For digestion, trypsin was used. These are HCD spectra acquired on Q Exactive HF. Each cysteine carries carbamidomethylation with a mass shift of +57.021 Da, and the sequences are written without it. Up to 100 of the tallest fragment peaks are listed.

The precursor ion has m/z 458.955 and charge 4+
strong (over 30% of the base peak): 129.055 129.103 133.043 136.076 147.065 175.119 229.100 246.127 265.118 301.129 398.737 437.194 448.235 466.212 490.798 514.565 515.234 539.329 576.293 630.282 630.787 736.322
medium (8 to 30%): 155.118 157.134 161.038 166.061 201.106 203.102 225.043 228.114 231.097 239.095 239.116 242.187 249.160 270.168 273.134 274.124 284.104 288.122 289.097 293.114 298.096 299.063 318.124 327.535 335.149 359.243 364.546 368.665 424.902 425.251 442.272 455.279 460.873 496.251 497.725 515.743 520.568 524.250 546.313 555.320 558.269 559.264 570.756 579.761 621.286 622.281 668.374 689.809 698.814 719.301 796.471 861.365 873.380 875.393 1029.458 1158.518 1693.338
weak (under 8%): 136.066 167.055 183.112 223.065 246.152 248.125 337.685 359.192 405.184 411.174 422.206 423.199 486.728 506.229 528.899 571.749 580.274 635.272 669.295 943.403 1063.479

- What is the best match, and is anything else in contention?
  1. CLYHTEGVHCQLCR | 0.99

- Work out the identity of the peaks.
  133.04 a1, 136.08 immonium Y, 175.12 y1, 203.10 internal TE-28, 231.10 internal TE, 239.12 internal HT, 246.13 a2, 273.13 internal YH-28, 274.12 b2, 288.12 internal TEG, 289.10 internal CQ, 298.10 internal HC, 301.13 internal YH, 318.12 y2-17, 335.15 y2, 368.67 y5^2, 423.20 internal EGVH, 437.19 b3, 448.24 y3, 466.21 y11^3, 486.73 y7^2, 515.23 y8^2, 520.57 y12^3, 558.27 y13^3, 559.26 y4-17, 570.76 y9-18^2, 576.29 y4, 579.76 y9^2, 621.29 y10-18^2, 630.28 y10^2, 630.79 y10^2 13C, 689.81 y11-18^2, 698.81 y11^2, 719.30 y5-17, 736.32 y5, 861.37 b7, 873.38 y6, 1029.46 y8, 1158.52 y9

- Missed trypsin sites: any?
  No, none.

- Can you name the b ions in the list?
  b2, b3 and b7.

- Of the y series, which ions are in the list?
  y1, y2, y3, y4, y5, y6, y7, y8, y9, y10, y11, y12 and y13.